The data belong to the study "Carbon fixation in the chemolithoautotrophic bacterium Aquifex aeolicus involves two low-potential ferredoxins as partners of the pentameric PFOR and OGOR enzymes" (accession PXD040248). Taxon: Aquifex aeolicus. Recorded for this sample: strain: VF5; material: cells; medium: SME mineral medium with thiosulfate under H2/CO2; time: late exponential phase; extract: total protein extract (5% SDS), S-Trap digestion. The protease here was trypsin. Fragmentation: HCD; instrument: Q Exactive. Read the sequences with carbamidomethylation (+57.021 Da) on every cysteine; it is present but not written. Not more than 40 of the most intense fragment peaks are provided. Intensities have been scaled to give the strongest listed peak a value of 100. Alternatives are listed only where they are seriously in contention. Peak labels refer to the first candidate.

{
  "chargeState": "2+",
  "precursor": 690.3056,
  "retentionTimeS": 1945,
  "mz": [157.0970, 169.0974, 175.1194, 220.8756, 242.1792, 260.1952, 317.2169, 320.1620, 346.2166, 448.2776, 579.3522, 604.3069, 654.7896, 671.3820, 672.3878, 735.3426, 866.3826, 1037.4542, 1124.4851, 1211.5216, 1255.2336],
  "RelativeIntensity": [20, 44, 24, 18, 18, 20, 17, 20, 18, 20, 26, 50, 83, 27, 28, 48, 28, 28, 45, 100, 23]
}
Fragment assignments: 604.3069 (y5+), 735.3426 (y6+), 866.3826 (y7+), 1037.4542 (y9+), 1124.4851 (y10+), 1211.5216 (y11+), 654.7896 (y12++), 169.0974 (b2+)
Peptide call: APSSGNMMNQNTK
Posterior probability: 99%
PTMs: none
Intensity explained: 60%
Backbone bonds with an ion: 7 of 12
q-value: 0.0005
Protein: Outer membrane protein c (oprC, O66812)
Protein positions: 509-521
Termini: one end was not made by the enzyme
Order not shown by the fragments: G5-N6, N9-K13